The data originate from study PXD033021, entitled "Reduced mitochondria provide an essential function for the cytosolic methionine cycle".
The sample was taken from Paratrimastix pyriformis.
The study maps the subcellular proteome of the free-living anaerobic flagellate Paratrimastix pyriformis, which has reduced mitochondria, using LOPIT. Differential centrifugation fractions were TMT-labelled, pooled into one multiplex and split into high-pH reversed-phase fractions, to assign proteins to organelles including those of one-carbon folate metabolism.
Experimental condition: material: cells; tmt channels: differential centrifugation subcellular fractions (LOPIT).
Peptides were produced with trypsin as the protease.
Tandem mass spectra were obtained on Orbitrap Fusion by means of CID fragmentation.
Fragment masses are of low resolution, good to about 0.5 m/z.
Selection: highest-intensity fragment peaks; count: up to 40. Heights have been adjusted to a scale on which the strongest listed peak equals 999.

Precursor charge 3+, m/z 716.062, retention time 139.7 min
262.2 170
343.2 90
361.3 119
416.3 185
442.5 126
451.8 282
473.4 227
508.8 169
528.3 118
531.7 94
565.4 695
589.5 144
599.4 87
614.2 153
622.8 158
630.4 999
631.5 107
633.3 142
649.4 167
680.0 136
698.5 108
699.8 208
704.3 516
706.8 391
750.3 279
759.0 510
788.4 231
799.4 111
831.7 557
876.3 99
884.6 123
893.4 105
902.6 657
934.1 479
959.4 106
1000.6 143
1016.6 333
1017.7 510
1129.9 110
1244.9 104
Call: (+229.16)-LVFEIANLDNASPATVSR
Estimated confidence: 99%
Modified residues: a TMT 6/10/11-plex tag on the N-terminus
Calculated monoisotopic mass: 2145.1633 Da
Backbone bonds with an ion: 10 of 17
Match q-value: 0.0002
From protein: Dynein heavy chain 8 (PAPYR_5947, A0ABQ8ULL9)
Position in protein: 1850-1867
Order not fixed by the main ion series: L1-V2, E4-I5, A6-N7, A11-S12, P13-T15, S17-R18
Peak assignments: [(262.2, "y2"), (361.3, "y3"), (630.4, "y6"), (788.4, "y8"), (451.8, "y9(2+)"), (1017.7, "y10"), (442.5, "b2"), (589.5, "b3"), (831.7, "b5"), (1016.6, "b7"), (1129.9, "b8"), (680.0, "b10(2+)"), (759.0, "b12(2+)"), (649.4, "y13-18(2+)"), (706.8, "b11-18(2+)"), (934.1, "b16-18(2+)"), (343.2, "b1 or y3-18"), (565.4, "b8(2+) or y11(2+)"), (622.8, "y12(2+) or b9(2+)"), (884.6, "b6-18 or b15-18(2+)"), (893.4, "b15(2+) or y17-18(2+)"), (1244.9, "b9 or y12"), (631.5, "y6 13C")]